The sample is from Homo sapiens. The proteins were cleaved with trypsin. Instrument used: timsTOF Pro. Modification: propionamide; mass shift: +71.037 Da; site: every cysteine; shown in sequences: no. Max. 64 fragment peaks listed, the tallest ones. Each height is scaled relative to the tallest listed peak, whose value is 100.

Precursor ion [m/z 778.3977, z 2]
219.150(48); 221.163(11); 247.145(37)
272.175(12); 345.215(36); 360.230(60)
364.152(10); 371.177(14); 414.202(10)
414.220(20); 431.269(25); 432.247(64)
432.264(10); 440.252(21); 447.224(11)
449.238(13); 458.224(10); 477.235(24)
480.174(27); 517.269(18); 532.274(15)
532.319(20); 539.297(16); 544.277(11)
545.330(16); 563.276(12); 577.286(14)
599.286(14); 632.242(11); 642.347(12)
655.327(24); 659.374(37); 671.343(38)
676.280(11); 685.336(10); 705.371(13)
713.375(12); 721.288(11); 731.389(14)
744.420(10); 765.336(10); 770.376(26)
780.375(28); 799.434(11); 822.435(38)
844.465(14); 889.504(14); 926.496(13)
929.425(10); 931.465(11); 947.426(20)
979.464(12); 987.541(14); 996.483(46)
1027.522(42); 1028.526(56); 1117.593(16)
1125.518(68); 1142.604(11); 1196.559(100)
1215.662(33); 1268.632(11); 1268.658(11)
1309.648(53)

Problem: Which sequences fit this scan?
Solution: VFLAECYNLSPTK
Confidence: 99%

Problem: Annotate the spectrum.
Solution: 345.215 [y3], 432.247 [y4], 545.330 [y5], 659.374 [y6], 822.435 [y7], 996.483 [y8], 1125.518 [y9], 563.276 [y9(2+)], 1196.559 [y10], 1309.648 [y11], 655.327 [y11(2+)], 247.145 [b2], 360.230 [b3], 431.269 [b4], 642.347 [y6-NH3], 979.464 [y8-NH3], 219.150 [a2]

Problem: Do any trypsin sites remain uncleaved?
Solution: No missed sites.